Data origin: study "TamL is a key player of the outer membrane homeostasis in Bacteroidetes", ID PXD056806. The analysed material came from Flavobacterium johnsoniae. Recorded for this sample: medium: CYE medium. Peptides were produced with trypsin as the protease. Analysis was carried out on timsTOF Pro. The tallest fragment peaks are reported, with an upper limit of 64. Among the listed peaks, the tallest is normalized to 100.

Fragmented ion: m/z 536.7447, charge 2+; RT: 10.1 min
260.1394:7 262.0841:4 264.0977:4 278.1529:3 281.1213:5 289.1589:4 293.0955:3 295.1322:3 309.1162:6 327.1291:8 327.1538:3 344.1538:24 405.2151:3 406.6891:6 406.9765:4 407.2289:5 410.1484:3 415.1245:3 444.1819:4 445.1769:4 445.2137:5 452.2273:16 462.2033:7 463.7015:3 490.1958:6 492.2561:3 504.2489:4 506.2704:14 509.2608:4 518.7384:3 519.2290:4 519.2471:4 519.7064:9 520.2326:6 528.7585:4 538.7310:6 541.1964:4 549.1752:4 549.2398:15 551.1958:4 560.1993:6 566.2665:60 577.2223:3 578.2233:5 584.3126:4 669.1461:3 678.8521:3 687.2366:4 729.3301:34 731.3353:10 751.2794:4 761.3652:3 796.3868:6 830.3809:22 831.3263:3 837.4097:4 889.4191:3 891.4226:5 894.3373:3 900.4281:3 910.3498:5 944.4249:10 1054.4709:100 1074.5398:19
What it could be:
1. QNTYNYNR	confident
Chemical formula: C45H65N15O16
Intensity explained: 37%
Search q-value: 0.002
Protein: DUF3300 domain-containing protein (SAMN05444388_102334, A0A1M5J0N9)
Taxon: Flavobacterium johnsoniae
Measured neutral mass: 1071.475 Da
Identified fragments: 566.2665 y4, 729.3301 y5, 344.1538 b3, 830.3809 y6, 452.2273 y3, 549.2398 y4-NH3, 944.4249 y7, 327.1291 b3-NH3, 406.6891 y6-H2O++, 490.1958 b4-NH3, 289.1589 y2, 463.7015 y7-H2O++